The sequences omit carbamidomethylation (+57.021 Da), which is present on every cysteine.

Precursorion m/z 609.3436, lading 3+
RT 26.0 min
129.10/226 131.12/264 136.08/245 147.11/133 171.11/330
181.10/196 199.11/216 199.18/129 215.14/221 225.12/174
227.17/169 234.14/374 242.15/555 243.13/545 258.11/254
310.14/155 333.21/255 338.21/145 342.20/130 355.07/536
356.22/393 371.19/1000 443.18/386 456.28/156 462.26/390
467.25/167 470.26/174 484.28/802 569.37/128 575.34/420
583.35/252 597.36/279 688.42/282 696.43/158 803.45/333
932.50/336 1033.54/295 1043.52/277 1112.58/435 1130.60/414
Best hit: IQEIIVPTEDIIEVSK
P(correct): 0.99
Could also be: none close
Mods: none; Formula: C82H140N18O28; Monoisotopic mass: 1825.0084 Da; Explained intensity: 85%; Cleavages seen: 14 of 15; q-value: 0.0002; Organism: Helicobacter pylori
Matched peaks:
129.10/226 [y1-H2O] 131.12/264 [?] 136.08/245 [?] 147.11/133 [y1] 171.11/330 [internal PT-CO]
181.10/196 [internal PT-H2O] 199.11/216 [internal PT] 199.18/129 [internal II-CO] 215.14/221 [internal EI-CO] 225.12/174 [b2-NH3]
227.17/169 [internal II] 234.14/374 [y2] 242.15/555 [b2] 243.13/545 [internal EI] 258.11/254 [internal QE]
310.14/155 [?] 333.21/255 [y3] 338.21/145 [internal EII-H2O] 342.20/130 [internal DII] 355.07/536 [?]
356.22/393 [internal EII] 371.19/1000 [b3] 443.18/386 [internal PTED] 456.28/156 [a4] 462.26/390 [y4]
467.25/167 [b4-NH3] 470.26/174 [?] 484.28/802 [b4] 569.37/128 [a5] 575.34/420 [y5]
583.35/252 [?] 597.36/279 [b5] 688.42/282 [y6] 696.43/158 [b6] 803.45/333 [y7]
932.50/336 [y8] 1033.54/295 [y9] 1043.52/277 [?] 1112.58/435 [y10-H2O] 1130.60/414 [y10]

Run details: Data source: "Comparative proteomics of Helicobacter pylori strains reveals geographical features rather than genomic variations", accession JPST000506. The sample: organism: Helicobacter pylori. Digestion of the proteins employed trypsin.